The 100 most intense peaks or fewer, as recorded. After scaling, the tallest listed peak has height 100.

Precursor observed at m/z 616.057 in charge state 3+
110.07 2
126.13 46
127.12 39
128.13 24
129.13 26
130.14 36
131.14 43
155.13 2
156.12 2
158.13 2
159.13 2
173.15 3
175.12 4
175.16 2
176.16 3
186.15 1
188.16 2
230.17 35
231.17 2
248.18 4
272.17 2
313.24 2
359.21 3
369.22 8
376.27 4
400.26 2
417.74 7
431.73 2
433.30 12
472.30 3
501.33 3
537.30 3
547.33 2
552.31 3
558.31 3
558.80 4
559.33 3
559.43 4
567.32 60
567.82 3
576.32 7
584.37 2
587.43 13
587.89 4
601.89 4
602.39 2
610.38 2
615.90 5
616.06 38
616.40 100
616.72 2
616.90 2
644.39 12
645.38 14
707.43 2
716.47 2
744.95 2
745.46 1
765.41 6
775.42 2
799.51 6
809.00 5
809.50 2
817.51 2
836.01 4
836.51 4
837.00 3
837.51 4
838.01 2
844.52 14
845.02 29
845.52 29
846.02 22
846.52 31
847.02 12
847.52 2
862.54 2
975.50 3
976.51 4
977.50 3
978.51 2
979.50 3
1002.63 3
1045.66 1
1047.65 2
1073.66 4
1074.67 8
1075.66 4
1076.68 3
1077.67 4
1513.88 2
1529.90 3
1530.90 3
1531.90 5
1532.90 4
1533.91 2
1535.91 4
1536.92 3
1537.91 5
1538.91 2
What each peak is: 376.27 = y1 | 433.30 = y2 | 547.33 = y3 | 644.39 = y4 | 501.33 = y5(2+) | 587.43 = b1 | 716.47 = b2 | 601.89 = b4(2+) | 707.43 = b6(2+) | 559.43 = a1 | 817.51 = a3 | 616.06 = p(3+) | 230.17 = cleaved tag | 126.13 = reporter ion | 127.12 = reporter ion | 128.13 = reporter ion | 129.13 = reporter ion | 130.14 = reporter ion | 131.14 = reporter ion | 231.17 = cleaved tag+i | 602.39 = b4(2+)+i
Top candidate: [TMT6plex]-K[TMT6plex]EEK[TMT6plex]PNGK[TMT6plex] (secure)
Elemental formula: C71[13C]16H148N16[15N]4O22
Backbone bonds with an ion: 7 of 7
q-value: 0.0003
Neutral mass: 1845.149 Da
Residues the ladder does not order: none

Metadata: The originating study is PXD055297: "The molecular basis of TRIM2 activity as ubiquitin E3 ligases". The study's record names Homo sapiens and Mus musculus. Recorded for this sample: method: TMT isobaric labelling, high pH reversed-phase fractionation, nanoLC-MS/MS DDA; fraction: fraction 3. Proteolysis: trypsin. Fragmented by HCD.